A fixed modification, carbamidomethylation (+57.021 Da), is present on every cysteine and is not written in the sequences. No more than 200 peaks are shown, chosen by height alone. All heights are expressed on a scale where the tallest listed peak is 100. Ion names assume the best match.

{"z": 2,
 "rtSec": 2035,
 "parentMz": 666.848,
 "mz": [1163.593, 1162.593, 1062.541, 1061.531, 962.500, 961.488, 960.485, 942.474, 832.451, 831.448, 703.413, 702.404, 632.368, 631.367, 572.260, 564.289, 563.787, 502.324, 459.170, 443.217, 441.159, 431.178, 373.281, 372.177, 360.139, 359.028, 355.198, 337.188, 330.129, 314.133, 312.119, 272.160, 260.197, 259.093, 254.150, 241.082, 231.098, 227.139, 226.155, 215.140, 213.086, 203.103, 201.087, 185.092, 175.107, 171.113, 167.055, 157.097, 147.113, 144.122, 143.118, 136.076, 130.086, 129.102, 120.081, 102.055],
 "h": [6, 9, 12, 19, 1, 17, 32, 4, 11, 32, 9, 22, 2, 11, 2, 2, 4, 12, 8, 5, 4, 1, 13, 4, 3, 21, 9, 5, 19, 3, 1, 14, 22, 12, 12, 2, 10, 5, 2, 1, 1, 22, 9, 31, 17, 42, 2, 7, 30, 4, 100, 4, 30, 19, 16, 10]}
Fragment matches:
  147.113 y1+ +K
  260.197 y2+ +L
  373.281 y3+ +L
  502.324 y4+ +E
  631.367 y5+ +E
  702.404 y6+ +A
  831.448 y7+ +E
  960.485 y8+ +E
  1061.531 y9+ +T
  1162.593 y10+ +T
  171.113 b2+ +GL
  272.160 b3+ +T
  129.102 y1-H2O+
  130.086 y1-NH3+
  942.474 y8-H2O+
  254.150 b3-H2O+
  355.198 b4-H2O+
  143.118 a2+
  175.107 int TT-CO
  185.092 int TT-H2O
  201.087 int EA
  203.103 int TT
  213.086 int TE-H2O
  215.140 int LT
  231.098 int TE
  241.082 int EE-H2O
  259.093 int EE
  312.119 int EEA-H2O
  330.129 int EEA
  360.139 int TEE
  372.177 int EEL
  431.178 int TEEA
  443.217 int AEEL
  459.170 int EEAE
  102.055 immonium E
  144.122 a2+ iso1
  632.368 y5+ iso1
  703.413 y6+ iso1
  832.451 y7+ iso1
  961.488 y8+ iso1
  1062.541 y9+ iso1
  1163.593 y10+ iso1
ID: GLTTEEAEELLK, very strong
PTMs: none
Chemical formula: C57H97N13O23
Intensity explained: 89%
Cleavages seen: 10 of 11
Precursor neutral mass: 1331.681 Da
Stretches of unproven order: G1-L2

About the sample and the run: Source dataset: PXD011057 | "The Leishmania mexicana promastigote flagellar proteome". The biological material was derived from Leishmania mexicana MHOM/GT/2001/U1103. The sample: run type: fraction series; time: promastigote stage; material: deflagellated cell bodies; extract: detergent-soluble (1% octylglucoside supernatant); fraction: gel slice 3. Proteolysis: trypsin. Analysis was carried out on Q Exactive.